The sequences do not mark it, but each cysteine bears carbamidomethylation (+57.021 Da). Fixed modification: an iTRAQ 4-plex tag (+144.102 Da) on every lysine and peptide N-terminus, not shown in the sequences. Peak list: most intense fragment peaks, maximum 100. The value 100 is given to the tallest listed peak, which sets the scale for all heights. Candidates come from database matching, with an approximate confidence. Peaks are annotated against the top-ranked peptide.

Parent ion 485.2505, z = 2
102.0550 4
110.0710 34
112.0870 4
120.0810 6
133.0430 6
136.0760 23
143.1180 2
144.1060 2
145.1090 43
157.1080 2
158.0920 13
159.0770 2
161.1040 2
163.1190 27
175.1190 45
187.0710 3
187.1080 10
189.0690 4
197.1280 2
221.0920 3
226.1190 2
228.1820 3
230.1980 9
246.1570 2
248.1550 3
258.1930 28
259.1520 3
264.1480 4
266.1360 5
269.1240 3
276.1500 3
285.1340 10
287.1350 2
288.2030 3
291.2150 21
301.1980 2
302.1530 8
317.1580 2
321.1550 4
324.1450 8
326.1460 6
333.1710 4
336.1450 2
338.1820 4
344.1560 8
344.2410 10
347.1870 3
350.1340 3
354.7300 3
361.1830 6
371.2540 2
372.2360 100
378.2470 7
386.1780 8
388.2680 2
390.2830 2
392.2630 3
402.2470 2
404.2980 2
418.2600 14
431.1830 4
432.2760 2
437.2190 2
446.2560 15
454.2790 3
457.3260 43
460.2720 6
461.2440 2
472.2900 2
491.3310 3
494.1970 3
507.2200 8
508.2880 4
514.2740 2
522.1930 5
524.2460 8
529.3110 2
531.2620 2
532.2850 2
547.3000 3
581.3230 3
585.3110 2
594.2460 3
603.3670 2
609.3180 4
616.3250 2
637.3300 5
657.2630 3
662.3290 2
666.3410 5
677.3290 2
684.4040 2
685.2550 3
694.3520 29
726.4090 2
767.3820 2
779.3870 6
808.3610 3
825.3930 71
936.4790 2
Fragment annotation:
175.1190 y1 +R
361.1830 y3 +GE
524.2460 y4 +Y
637.3300 y5 +L
694.3520 y6 +G
276.1500 b1 +M
333.1710 b2 +G
446.2560 b3 +L
609.3180 b4 +Y
666.3410 b5 +G
157.1080 y1-H2O
158.0920 y1-NH3
287.1350 y2-NH3
344.1560 y3-NH3
507.2200 y4-NH3
677.3290 y6-NH3
248.1550 a1
418.2600 a3
581.3230 a4
350.1340 internal-YGE
102.0550 E immonium
112.0870 R-NH3 immonium
136.0760 Y immonium
145.1090 cleaved tag
ID: MGLYGER - 99%
Elemental formula: C39[13C]3H68N11[15N]O12S | Precursor mass error: -0.7 ppm | Intensity explained: 31% | Backbone bonds with an ion: 6 of 6 | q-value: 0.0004 | Protein match: Aspartate aminotransferase, mitochondrial (Got2, P05202) | Order not fixed by the main ion series: none

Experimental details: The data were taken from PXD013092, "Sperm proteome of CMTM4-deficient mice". The biological material was derived from Mus musculus. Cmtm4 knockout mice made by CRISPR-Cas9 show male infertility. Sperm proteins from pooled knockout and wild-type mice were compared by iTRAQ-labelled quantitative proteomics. Sample conditions: material: sperm; itraq mix: Cmtm4 knockout and wild type. The digest was prepared with trypsin. The spectra were recorded on Q Exactive.